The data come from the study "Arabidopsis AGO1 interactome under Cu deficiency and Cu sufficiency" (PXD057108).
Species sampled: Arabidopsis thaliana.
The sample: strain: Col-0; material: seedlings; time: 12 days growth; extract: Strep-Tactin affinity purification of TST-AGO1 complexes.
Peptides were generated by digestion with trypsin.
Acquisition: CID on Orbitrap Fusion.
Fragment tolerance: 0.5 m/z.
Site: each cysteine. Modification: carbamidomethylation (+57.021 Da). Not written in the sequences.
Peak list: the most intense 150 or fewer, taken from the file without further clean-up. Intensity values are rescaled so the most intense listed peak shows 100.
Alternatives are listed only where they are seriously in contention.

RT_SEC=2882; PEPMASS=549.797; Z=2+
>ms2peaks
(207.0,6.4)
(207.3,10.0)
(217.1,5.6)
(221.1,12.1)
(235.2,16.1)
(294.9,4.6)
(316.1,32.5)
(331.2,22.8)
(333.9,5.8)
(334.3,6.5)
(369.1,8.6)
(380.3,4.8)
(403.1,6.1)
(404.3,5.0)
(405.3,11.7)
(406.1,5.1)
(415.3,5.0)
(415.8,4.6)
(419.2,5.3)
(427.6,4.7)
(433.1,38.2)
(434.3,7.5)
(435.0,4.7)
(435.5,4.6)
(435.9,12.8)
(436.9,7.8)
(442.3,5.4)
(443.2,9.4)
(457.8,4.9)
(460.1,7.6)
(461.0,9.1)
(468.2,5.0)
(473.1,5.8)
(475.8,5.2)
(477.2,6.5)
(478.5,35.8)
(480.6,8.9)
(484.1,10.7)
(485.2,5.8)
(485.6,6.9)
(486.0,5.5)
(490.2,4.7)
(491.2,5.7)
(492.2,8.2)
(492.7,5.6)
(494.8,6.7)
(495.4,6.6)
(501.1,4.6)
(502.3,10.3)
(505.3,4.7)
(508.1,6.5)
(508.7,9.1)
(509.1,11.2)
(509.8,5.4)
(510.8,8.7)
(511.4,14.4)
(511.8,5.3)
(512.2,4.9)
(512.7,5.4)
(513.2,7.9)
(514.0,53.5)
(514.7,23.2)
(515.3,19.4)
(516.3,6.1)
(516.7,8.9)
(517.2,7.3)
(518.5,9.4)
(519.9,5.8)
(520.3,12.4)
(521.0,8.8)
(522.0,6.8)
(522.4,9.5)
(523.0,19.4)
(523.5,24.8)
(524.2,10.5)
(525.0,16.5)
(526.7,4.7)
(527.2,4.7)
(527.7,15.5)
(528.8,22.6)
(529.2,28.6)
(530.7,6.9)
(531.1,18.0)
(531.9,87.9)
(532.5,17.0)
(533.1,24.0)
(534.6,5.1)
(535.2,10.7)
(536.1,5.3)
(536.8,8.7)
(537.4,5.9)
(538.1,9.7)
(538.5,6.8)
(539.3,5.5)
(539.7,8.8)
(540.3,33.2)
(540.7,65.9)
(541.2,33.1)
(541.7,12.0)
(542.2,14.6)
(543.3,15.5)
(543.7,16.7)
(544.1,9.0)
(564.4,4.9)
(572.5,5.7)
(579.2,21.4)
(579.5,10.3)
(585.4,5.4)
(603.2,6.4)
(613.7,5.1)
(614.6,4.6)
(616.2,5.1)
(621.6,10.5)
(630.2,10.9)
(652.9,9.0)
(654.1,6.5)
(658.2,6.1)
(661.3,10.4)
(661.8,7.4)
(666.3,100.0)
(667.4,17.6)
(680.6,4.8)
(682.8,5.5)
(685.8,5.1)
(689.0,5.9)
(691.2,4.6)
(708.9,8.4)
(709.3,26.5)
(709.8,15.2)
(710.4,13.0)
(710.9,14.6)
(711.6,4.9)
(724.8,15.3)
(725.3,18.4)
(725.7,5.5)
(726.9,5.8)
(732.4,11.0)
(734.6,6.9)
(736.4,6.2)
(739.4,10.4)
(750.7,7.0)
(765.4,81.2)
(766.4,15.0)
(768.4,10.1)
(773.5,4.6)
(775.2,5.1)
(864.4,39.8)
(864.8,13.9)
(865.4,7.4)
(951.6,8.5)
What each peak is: 331.2 (y3+ +PSK), 478.5 (y4+ +F), 579.2 (y5+ +T), 666.3 (y6+ +S), 765.4 (y7+ +V), 864.4 (y8+ +V), 951.6 (y9+ +S), 235.2 (b2+ +FS), 433.1 (b4+ +VV), 520.3 (b5+ +S), 768.4 (b7+ +TF), 316.1 (b3-H2O+), 415.3 (b4-H2O+), 502.3 (b5-H2O+), 207.0 (a2+), 405.3 (a4+), 540.7 (prec-H2O++), 434.3 (b4+ isotope), 667.4 (y6+ isotope), 766.4 (y7+ isotope)
Leading candidate: FSVVSTFPSK, probability 99%
Theoretical neutral mass: 1097.5757 Da | Share of listed intensity explained: 29% | Backbone bonds with an ion: 7 of 9 | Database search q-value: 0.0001 | Neutral mass: 1097.579 Da | Residues the ladder does not order: P8-K10